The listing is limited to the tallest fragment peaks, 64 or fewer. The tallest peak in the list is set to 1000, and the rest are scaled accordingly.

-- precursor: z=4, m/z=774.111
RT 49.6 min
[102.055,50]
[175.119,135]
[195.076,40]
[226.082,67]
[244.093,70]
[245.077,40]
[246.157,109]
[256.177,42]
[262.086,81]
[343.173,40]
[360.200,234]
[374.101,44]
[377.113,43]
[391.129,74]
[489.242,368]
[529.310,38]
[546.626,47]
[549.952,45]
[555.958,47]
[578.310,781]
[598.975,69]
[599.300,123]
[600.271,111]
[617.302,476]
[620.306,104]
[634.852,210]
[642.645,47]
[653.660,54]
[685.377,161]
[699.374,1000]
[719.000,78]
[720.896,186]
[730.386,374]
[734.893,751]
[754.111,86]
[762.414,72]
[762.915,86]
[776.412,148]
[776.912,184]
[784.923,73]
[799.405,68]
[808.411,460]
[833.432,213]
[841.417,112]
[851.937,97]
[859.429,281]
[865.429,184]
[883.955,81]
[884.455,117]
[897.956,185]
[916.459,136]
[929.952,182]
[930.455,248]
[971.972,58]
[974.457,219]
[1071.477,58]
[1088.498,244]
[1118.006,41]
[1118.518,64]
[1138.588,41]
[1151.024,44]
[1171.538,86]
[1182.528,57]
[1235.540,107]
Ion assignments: [(175.12, "y1"), (246.16, "y2"), (360.20, "y3"), (489.24, "y4"), (617.30, "y5"), (730.39, "y6"), (859.43, "y7"), (974.46, "y8"), (1088.50, "y9"), (1235.54, "y10"), (256.18, "b2"), (578.31, "b10++"), (634.85, "b11++"), (699.37, "b12++"), (734.89, "b13++"), (808.41, "b14++"), (865.43, "b15++"), (929.95, "b16++"), (620.31, "b16+++"), (1118.01, "b19++"), (1182.53, "b20++"), (343.17, "y3-NH3"), (600.27, "y5-NH3"), (841.42, "y7-H2O"), (1071.48, "y9-NH3"), (1171.54, "y10-CH4SO"), (1138.59, "b10-NH3"), (799.41, "b14-H2O++"), (226.08, "internal NE-H2O"), (244.09, "internal NE"), (245.08, "internal DE"), (262.09, "internal M(+15.99)N"), (377.11, "internal M(+15.99)ND"), (391.13, "internal M(+15.99)NE"), (102.06, "E immonium"), (930.46, "b16++ 13C")]
Top hit: VRELRETVGDLEAM(+15.99)NEM(+15.99)NDELQENAR
Estimated confidence: almost certain
Calculated monoisotopic mass: 3092.4139 Da; Source protein: Dynactin subunit 1 (DCTN1, Q14203); Neutral mass: 3092.415 Da

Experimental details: Sample origin: Homo sapiens. The sample: run type: fraction series; material: purified dynactin complex from brain; treatment: BS3 crosslinking; dose: 1.5 mM BS3; time: 2 hours crosslinking at 4 °C; extract: strong cation exchange crosslink enrichment; fraction: SCX fractions 22-23. Protease: trypsin. Spectra were acquired on Orbitrap Fusion Lumos.